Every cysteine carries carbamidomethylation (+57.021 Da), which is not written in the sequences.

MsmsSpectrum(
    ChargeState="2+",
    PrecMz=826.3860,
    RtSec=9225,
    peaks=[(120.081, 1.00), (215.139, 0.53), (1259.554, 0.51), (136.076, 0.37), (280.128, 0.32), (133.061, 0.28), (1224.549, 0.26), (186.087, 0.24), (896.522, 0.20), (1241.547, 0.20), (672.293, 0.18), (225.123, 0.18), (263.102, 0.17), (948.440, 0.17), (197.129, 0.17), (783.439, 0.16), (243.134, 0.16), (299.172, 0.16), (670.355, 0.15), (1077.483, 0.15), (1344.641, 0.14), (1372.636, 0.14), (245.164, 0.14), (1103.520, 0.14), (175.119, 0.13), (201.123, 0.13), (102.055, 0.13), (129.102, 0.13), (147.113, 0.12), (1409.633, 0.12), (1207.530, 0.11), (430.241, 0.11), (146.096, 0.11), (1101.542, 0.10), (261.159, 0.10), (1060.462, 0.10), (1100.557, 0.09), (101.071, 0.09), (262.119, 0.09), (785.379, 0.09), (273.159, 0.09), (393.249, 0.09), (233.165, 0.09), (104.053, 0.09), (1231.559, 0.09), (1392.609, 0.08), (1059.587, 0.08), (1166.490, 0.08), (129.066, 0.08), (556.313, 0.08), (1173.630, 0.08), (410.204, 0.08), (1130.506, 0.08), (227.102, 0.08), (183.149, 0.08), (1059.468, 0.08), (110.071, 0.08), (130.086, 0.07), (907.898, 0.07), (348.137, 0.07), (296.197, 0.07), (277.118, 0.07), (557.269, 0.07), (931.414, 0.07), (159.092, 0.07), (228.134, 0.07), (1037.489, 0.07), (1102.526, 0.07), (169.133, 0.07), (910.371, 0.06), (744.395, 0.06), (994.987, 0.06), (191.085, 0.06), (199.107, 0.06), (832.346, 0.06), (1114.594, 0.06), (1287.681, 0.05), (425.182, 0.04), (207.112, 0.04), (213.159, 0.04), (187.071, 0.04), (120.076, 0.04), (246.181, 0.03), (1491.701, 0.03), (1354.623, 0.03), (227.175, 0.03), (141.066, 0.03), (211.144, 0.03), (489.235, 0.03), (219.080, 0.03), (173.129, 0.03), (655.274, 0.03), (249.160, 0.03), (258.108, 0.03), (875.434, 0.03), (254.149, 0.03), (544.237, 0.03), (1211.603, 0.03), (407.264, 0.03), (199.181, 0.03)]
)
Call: ELGQFEYLGAEIFN plus a sodium ion in place of a proton (+21.982 Da), site not determined
Probability correct: 0.90
Runners-up: nothing close
Neutral mass: 1650.757 Da
Matched peaks: immonium F = 120.081 | a2 = 215.139 | b11 = 1259.554 | immonium Y = 136.076 | y2 = 280.128 | y1 = 133.061 | y10 = 1224.549 | internal-GQ = 186.087 | b11-H2O = 1241.547 | y6 = 672.293 | b2-H2O = 225.123 | y2-NH3 = 263.102 | y8 = 948.440 | b2 = 243.134 | internal-LGQ = 299.172 | y9 = 1077.483 | a12 = 1344.641 | b12 = 1372.636 | a1 = 102.055 | y12 = 1409.633 | y10-NH3 = 1207.530 | internal-IF = 261.159 | y9-NH3 = 1060.462 | immonium Q = 101.071 | y2-H2O = 262.119 | y7 = 785.379 | internal-IF-CO = 233.165 | a11 = 1231.559 | y12-NH3 = 1392.609 | internal-GA = 129.066 | b4-H2O = 410.204 | y9-H2O = 1059.468 | internal-FE = 277.118 | b5-H2O = 557.269 | y8-NH3 = 931.414 | b9 = 1037.489 | b12-H2O = 1354.623 | y6-NH3 = 655.274 | y4 = 544.237

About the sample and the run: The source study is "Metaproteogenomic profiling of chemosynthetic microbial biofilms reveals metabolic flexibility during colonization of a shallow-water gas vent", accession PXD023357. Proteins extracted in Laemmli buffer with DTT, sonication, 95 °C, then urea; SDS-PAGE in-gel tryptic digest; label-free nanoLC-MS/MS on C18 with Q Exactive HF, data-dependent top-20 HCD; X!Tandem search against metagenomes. Recorded for this sample: organism: microbial mat metagenome (Epsilon- and Gammaproteobacteria); material: filamentous microbial biofilm; setting: shallow-water marine gas vent, about 3 m depth; extract: total protein, Laemmli buffer and urea, in-gel trypsin digest; method: label-free nanoLC-MS/MS, C18, Q Exactive HF, data-dependent acquisition. Peptides were generated by digestion with trypsin.